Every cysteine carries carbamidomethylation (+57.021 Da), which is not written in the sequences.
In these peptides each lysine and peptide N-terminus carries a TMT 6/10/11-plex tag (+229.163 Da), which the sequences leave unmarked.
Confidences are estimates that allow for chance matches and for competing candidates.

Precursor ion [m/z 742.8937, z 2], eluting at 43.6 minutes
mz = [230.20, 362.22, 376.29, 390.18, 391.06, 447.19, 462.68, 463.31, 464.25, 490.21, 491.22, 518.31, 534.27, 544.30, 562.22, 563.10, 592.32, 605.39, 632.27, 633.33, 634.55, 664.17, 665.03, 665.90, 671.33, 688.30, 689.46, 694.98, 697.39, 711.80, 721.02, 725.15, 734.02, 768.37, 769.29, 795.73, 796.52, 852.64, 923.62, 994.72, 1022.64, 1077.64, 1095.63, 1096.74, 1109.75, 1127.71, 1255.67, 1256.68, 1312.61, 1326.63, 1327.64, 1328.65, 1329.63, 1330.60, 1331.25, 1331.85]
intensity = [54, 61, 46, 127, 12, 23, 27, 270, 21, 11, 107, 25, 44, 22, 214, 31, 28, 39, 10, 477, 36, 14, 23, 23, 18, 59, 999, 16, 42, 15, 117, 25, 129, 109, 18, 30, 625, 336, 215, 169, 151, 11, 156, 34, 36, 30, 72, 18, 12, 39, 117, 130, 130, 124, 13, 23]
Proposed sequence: CTAAYPESK
Probability: 0.99
Close rivals: -
Modified residues: only the fixed ones
Elemental formula: C59[13C]8H107N13[15N]2O20S
Backbone bonds with an ion: 8 of 8
Protein's organism: Homo sapiens
Stretches of unproven order: none
Peak assignments: y1 = 376.29; y3 = 592.32; y4 = 689.46; y5 = 852.64; y6 = 923.62; y7 = 994.72; y8 = 1095.63; b1 = 390.18; b2 = 491.22; b3 = 562.22; b4 = 633.33; b5 = 796.52; b7 = 1022.64; b8 = 1109.75; y8-18 = 1077.64; b3-18 = 544.30; a1 = 362.22; a3 = 534.27; a4 = 605.39; a5 = 768.37; y2 or a2 = 463.31; parent-18^2 = 734.02; b1+i = 391.06; b3+i = 563.10; y8+i = 1096.74

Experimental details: Source species: Homo sapiens. Digestion: trypsin. The peptide ions were fragmented by CID; the mass spectrometer was Orbitrap Fusion Lumos. Fragment tolerance: 0.5 m/z.